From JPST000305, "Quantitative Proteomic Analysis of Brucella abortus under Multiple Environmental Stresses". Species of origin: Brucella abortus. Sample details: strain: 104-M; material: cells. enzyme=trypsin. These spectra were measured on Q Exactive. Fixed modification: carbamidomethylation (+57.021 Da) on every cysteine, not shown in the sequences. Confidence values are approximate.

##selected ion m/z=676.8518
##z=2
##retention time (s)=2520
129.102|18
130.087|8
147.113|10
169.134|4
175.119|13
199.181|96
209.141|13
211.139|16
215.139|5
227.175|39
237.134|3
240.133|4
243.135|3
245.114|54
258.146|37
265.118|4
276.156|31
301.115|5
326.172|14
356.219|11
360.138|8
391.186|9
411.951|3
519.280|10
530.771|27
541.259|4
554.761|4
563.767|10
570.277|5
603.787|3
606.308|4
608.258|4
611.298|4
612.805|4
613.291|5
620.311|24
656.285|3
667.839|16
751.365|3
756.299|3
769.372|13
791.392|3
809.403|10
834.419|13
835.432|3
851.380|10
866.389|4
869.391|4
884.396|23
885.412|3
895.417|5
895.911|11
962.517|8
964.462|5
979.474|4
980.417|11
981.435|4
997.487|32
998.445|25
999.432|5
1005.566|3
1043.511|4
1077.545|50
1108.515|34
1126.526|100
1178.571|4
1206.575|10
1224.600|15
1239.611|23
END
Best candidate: IIEIDLDKDEK with a sodium ion in place of a proton (+21.982 Da) (unlocalised) - probable
From protein: Malate dehydrogenase (mdh, Q57AX1); Position in protein: 285-295
Annotated peaks:
129.102	y1-H2O
130.087	y1-NH3
147.113	y1
199.181	a2
215.139	int IE-CO
227.175	b2
243.135	int IE
258.146	y2-H2O
276.156	y2
356.219	b3
391.186	y3
519.280	y4
530.771	b9-NH3++
554.761	y9-H2O++
563.767	y9++
603.787	b10++
611.298	y10-H2O++
620.311	y10++
656.285	y5
667.839	p-H2O++
751.365	y6-H2O
769.372	y6
834.419	b7
866.389	y7-H2O
884.396	y7
962.517	b8
979.474	y8-H2O
997.487	y8
1077.545	b9
1108.515	y9-H2O
1126.526	y9
1206.575	b10
1239.611	y10